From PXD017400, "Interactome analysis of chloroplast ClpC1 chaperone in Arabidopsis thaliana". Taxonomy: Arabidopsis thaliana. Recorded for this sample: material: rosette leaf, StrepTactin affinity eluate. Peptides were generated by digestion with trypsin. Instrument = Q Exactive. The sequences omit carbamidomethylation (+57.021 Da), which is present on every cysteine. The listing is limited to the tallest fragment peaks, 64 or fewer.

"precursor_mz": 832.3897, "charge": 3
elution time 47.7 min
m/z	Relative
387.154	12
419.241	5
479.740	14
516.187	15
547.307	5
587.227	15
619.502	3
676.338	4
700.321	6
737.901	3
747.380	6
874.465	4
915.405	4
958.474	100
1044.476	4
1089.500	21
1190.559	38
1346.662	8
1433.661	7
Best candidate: (fo)-SAAEEALQSFSGVTMPNAEQPFR 75% / S(fo)AAEEALQSFSGVTMPNAEQPFR 15%
Observed mass: 2494.147 Da
Peak annotations (first sequence): 958.474 -> y_8, 1190.559 -> y_10, 1089.500 -> y_9, 516.187 -> b_5, 587.227 -> b_6, 479.740 -> y_8²⁺, 387.154 -> b_4, 1346.662 -> y_12, 1433.661 -> y_13, 700.321 -> b_7, 747.380 -> y_6, 419.241 -> y_3, 547.307 -> y_4, 915.405 -> b_9, 1044.476 -> b_10-H2O, 676.338 -> y_5